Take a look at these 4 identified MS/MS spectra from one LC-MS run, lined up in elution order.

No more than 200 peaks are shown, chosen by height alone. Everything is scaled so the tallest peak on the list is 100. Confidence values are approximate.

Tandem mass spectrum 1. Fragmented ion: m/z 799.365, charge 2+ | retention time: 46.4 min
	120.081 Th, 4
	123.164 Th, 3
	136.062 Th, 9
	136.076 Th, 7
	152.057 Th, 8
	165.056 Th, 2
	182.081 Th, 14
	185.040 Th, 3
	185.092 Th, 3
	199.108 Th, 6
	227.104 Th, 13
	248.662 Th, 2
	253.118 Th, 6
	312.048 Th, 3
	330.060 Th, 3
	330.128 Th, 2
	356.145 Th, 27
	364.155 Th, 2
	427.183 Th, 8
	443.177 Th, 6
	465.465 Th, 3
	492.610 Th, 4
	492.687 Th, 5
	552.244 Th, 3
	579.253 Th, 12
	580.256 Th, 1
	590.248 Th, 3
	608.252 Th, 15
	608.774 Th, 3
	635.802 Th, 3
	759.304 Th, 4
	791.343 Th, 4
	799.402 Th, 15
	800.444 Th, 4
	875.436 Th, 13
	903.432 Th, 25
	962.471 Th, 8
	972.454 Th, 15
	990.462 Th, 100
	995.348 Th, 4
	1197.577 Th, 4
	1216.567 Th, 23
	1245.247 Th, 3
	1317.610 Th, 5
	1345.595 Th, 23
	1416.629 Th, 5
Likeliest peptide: DSGYRPNLSPEEAY
Confidence: high, 90%
Could also be: nothing close
Matched intensity: 79% | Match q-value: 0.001 | Organism: Homo sapiens
Peak annotations:
* 136.076 = imm Y
* 182.081 = y1
* 185.092 = internal-SP
* 199.108 = internal-PE-CO
* 227.104 = internal-PE
* 253.118 = y2
* 330.128 = internal-EEA
* 356.145 = internal-PEE
* 364.155 = y3-H2O
* 427.183 = internal-PEEA
* 443.177 = internal-SPEE
* 579.253 = b5
* 580.256 = b5 M+1
* 590.248 = y5-H2O
* 608.252 = y5
* 608.774 = b11^2+
* 875.436 = a8
* 903.432 = b8
* 962.471 = a9
* 972.454 = b9-H2O
* 990.462 = b9
* 1216.567 = b11
* 1317.610 = a12
* 1345.595 = b12
* 1416.629 = b13

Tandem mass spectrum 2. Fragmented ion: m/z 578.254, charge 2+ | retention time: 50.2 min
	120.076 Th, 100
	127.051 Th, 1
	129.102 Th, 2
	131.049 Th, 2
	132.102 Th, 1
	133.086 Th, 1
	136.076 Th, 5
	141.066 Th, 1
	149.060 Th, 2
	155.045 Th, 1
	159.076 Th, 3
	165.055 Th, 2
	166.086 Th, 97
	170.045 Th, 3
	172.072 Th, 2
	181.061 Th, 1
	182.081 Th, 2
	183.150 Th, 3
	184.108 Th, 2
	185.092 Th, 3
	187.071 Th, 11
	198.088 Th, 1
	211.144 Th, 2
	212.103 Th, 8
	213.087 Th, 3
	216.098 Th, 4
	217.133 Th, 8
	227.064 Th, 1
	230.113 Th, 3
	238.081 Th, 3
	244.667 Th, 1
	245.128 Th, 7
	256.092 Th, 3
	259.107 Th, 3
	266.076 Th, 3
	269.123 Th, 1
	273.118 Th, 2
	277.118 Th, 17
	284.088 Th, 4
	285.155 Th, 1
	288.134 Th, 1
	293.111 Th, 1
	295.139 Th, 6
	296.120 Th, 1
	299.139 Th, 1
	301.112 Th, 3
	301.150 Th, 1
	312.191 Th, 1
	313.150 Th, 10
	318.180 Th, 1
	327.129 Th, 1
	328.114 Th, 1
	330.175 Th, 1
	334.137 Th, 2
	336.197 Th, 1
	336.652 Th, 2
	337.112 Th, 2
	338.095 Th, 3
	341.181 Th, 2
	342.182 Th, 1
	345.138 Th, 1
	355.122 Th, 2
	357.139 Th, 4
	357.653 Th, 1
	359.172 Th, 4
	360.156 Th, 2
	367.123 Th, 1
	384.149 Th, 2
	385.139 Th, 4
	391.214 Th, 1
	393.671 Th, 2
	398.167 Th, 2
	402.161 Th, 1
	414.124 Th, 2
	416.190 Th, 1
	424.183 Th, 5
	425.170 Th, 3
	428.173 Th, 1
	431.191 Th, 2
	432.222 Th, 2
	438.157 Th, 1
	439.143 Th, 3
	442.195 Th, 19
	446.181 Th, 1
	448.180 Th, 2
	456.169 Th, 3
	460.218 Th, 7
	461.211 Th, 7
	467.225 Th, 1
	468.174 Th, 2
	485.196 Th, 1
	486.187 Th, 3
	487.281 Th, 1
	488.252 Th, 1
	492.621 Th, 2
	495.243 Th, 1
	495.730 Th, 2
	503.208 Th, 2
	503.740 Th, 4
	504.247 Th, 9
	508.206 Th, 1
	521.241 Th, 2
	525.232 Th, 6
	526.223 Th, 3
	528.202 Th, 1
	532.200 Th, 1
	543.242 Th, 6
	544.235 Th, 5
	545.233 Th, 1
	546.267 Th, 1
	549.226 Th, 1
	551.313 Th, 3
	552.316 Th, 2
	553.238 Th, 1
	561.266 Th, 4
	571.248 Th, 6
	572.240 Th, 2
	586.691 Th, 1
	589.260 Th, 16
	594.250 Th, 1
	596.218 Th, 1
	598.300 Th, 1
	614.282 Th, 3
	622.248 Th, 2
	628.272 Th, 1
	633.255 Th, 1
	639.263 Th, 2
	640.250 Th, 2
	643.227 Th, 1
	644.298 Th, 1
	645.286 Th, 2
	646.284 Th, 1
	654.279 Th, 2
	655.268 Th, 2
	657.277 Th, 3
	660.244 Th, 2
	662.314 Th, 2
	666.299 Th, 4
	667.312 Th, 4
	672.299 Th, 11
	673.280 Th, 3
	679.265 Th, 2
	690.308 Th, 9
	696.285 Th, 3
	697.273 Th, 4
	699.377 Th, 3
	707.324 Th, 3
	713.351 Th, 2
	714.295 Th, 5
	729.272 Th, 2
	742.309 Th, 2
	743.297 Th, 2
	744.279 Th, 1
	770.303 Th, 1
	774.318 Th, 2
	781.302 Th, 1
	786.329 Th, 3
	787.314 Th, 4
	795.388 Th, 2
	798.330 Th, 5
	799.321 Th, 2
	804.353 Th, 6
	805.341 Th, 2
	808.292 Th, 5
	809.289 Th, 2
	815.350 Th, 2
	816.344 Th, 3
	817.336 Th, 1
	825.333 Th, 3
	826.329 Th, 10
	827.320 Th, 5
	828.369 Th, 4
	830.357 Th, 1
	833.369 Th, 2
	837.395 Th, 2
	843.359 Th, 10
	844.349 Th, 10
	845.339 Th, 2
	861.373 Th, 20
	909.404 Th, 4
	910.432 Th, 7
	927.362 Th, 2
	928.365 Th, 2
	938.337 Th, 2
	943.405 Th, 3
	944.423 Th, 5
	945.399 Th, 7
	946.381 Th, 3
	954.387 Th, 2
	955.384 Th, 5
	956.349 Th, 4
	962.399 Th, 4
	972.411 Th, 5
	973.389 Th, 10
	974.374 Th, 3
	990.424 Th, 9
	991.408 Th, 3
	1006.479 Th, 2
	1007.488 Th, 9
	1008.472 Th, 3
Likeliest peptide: FPNTETNGEF
Confidence: very high, 98%
Could also be: nothing close
Matched intensity: 39% | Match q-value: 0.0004 | Organism: Homo sapiens
Peak annotations:
* 166.086 = y1
* 217.133 = a2
* 245.128 = b2
* 273.118 = internal-TNG
* 277.118 = y2-H2O
* 295.139 = internal-PNT-H2O
* 301.112 = internal-NGE
* 313.150 = internal-PNT
* 327.129 = internal-NTE-H2O
* 334.137 = y3-H2O
* 345.138 = internal-NTE
* 359.172 = b3
* 402.161 = internal-ETNG
* 432.222 = a4
* 442.195 = internal-PNTE
* 448.180 = y4-H2O
* 460.218 = b4
* 543.242 = internal-PNTET
* 549.226 = y5-H2O
* 561.266 = a5
* 571.248 = b5-H2O
* 572.240 = b5-NH3
* 589.260 = b5
* 662.314 = a6
* 672.299 = b6-H2O
* 673.280 = b6-NH3
* 690.308 = b6
* 696.285 = y6
* 804.353 = b7
* 843.359 = b8-H2O
* 844.349 = b8-NH3
* 861.373 = b8
* 972.411 = b9-H2O
* 973.389 = b9-NH3
* 990.424 = b9
* 991.408 = y9-NH3

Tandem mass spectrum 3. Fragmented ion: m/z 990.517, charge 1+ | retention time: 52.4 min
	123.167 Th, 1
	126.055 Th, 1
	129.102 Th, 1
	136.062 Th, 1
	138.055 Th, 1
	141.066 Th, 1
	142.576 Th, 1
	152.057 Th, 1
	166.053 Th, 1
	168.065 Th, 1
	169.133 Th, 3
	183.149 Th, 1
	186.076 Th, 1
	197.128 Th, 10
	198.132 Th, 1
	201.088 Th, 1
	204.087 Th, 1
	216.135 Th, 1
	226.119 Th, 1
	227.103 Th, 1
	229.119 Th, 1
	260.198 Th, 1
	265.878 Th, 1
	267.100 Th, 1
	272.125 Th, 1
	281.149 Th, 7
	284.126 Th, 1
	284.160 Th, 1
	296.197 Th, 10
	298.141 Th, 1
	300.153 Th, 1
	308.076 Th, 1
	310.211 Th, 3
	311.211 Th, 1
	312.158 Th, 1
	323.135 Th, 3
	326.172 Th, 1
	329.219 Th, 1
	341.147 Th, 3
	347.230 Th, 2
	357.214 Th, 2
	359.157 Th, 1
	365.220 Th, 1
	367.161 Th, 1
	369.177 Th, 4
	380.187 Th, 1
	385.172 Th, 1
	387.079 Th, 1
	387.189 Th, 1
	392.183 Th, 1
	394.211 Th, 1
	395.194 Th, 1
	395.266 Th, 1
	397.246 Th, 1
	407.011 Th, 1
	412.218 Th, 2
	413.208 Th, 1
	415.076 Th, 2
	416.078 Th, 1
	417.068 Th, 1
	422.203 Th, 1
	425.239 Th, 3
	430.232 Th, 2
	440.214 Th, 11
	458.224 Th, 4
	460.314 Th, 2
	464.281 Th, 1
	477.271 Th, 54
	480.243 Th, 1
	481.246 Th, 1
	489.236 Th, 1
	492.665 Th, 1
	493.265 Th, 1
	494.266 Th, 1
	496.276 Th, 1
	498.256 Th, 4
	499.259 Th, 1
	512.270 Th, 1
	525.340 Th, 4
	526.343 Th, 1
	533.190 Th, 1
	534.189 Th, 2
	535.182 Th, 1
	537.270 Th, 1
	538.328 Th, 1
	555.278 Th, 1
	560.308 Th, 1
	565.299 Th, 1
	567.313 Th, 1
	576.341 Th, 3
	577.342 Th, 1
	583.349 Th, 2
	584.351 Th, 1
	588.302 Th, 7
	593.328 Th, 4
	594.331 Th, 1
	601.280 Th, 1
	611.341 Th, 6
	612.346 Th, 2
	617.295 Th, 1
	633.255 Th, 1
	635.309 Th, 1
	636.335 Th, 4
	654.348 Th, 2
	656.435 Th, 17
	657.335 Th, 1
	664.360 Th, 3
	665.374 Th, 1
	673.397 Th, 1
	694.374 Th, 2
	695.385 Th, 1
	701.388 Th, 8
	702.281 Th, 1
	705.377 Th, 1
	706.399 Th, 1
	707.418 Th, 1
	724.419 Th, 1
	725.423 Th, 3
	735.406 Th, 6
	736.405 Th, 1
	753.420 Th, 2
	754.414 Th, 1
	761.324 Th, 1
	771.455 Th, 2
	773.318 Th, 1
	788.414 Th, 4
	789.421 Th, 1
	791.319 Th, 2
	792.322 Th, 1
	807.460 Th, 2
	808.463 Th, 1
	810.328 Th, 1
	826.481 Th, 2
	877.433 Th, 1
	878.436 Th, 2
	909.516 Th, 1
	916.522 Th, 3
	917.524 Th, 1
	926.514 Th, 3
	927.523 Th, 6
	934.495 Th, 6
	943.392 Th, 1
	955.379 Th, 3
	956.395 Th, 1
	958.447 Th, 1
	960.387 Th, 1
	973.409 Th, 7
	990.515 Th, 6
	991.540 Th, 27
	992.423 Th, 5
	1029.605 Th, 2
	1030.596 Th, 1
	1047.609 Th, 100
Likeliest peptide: IPEGTILTM[Oxidation]
Confidence: high, 90%
Could also be: nothing close
Matched intensity: 9% | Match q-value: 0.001 | Organism: Homo sapiens
Peak annotations:
* 166.053 = y1
* 183.149 = a2
* 267.100 = y2
* 380.187 = y3
* 480.243 = b5-H2O
* 481.246 = b5-H2O M+1
* 493.265 = y4
* 498.256 = b5
* 499.259 = b5 M+1
* 583.349 = a6
* 584.351 = a6 M+1
* 593.328 = b6-H2O
* 594.331 = b6-H2O M+1
* 611.341 = b6
* 612.346 = b6 M+1
* 724.419 = b7
* 807.460 = b8-H2O
* 808.463 = b8-H2O M+1
* 877.433 = y8
* 926.514 = parent-CH4SO
* 990.515 = parent

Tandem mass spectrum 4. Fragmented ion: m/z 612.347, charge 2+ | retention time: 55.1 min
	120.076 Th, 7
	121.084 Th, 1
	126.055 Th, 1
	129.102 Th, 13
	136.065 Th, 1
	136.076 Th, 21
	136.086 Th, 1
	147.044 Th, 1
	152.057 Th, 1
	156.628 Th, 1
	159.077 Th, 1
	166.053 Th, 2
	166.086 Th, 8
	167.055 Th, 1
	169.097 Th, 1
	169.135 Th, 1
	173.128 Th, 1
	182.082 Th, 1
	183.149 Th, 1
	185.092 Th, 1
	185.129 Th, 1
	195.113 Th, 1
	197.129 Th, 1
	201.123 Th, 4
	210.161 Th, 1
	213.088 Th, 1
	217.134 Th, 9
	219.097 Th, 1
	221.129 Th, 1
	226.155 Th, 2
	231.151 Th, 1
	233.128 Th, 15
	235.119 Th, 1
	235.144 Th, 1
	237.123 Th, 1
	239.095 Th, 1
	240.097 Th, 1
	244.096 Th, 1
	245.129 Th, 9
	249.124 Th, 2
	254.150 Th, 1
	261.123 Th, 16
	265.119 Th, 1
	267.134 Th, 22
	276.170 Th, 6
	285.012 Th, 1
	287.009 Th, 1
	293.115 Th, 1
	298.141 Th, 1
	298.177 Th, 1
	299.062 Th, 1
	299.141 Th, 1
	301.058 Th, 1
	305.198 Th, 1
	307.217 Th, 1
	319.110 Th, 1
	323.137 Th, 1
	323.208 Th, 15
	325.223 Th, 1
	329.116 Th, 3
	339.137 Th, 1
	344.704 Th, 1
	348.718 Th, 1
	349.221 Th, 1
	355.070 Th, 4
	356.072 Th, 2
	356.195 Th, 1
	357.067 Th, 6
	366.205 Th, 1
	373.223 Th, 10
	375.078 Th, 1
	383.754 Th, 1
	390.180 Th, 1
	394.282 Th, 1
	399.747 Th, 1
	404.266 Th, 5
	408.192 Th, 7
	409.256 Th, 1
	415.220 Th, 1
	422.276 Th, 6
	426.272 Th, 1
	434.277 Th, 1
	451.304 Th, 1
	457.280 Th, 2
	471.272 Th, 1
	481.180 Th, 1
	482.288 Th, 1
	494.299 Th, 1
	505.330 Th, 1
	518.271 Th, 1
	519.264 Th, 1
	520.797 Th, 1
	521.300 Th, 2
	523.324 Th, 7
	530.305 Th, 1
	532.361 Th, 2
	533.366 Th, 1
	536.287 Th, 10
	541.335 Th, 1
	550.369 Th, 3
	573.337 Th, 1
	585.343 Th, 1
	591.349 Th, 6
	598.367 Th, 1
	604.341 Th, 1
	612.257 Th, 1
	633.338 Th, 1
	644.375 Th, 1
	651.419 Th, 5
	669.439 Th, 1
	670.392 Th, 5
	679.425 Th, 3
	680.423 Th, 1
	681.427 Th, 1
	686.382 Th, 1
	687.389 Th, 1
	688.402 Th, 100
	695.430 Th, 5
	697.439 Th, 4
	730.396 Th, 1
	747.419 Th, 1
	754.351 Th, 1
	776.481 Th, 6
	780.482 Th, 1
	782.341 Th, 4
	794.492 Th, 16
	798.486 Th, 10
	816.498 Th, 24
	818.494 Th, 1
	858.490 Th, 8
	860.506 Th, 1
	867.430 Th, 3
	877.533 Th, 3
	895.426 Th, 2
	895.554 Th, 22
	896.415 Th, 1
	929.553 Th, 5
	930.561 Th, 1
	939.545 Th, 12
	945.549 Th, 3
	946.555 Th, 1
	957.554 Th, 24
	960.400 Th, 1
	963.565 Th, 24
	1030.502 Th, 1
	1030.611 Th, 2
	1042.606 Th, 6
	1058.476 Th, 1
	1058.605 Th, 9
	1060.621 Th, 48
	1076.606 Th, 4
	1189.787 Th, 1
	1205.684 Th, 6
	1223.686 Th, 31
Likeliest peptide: YPFKPPKVTF
Confidence: very high, 99%
Could also be: nothing close
Matched intensity: 73% | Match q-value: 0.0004
Peak annotations:
* 136.076 = imm Y
* 166.086 = y1
* 173.128 = internal-VT-CO
* 195.113 = internal-PP
* 201.123 = internal-VT
* 217.134 = internal-PF-CO
* 226.155 = internal-KP
* 233.128 = a2
* 245.129 = internal-PF
* 249.124 = y2-H2O
* 261.123 = b2
* 267.134 = y2
* 276.170 = internal-FK
* 323.208 = internal-KPP
* 325.223 = internal-PKV
* 344.704 = y6^2+
* 366.205 = y3
* 373.223 = internal-PFK
* 390.180 = b3-H2O
* 399.747 = y7-H2O^2+
* 408.192 = b3
* 422.276 = internal-PPKV
* 426.272 = internal-PKVT
* 451.304 = internal-KPPK
* 482.288 = y8^2+
* 494.299 = y4
* 518.271 = b4-H2O
* 519.264 = b4-NH3
* 520.797 = b9-H2O^2+
* 523.324 = internal-PPKVT
* 536.287 = b4
* 573.337 = y5-H2O
* 591.349 = y5
* 633.338 = b5
* 670.392 = y6-H2O
* 688.402 = y6
* 730.396 = b6
* 798.486 = y7-H2O
* 816.498 = y7
* 858.490 = b7
* 939.545 = b8-H2O
* 945.549 = y8-H2O
* 946.555 = y8-H2O M+1
* 957.554 = b8
* 963.565 = y8
* 1030.611 = a9
* 1042.606 = y9-H2O
* 1058.605 = b9
* 1060.621 = y9
* 1223.686 = parent

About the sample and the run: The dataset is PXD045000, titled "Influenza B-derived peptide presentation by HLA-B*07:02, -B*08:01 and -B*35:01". The specimen is from Homo sapiens. Recorded for this sample: strain: C1R.B*35:01; material: B-lymphoblastoid cells; genotype: transfected with HLA-B*35:01; treatment: uninfected; extract: HLA class I peptides immunopurified with W6/32 antibody; fraction: pool 5. The workflow contained no protease digestion step. The instrument was Q Exactive.